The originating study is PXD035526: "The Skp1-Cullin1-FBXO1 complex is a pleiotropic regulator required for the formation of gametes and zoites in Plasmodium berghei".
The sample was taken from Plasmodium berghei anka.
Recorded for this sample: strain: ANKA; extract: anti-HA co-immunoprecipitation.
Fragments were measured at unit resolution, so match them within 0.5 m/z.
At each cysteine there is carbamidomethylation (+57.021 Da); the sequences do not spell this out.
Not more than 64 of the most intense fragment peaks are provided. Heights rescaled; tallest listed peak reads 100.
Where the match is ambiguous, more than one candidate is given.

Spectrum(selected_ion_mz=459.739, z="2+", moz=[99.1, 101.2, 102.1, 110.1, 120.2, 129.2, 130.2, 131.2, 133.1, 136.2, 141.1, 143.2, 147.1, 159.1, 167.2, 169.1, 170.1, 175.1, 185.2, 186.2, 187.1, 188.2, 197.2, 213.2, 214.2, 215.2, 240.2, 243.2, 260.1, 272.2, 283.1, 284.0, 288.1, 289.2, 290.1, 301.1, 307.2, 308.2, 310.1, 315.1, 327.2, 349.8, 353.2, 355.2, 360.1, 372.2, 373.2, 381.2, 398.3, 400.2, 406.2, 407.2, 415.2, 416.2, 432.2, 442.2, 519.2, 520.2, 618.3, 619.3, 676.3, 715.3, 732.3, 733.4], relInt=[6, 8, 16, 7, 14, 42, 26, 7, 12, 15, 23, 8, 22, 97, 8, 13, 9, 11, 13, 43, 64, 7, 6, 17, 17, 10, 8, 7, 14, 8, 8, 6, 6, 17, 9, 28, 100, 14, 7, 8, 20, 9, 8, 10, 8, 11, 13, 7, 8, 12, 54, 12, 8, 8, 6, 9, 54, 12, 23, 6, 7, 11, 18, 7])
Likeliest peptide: DANVLVCK, probability 99%
Formula: C38H67N11O13S
Share of listed intensity explained: 56%
Backbone bonds with an ion: 6 of 7
Measured neutral mass: 917.463 Da
Residues whose order the peaks leave open: D1-A2
Peak annotations: 147.1 = y1 +K, 307.2 = y2 +C, 406.2 = y3 +V, 519.2 = y4 +L, 260.1 = y4++, 618.3 = y5 +V, 732.3 = y6 +N, 187.1 = b2 +DA, 301.1 = b3 +N, 400.2 = b4 +V, 129.2 = y1-H2O, 289.2 = y2-H2O, 169.1 = b2-H2O, 283.1 = b3-H2O, 159.1 = a2, 372.2 = a4, 407.2 = y3 M+1, 520.2 = y4 M+1, 619.3 = y5 M+1, 733.4 = y6 M+1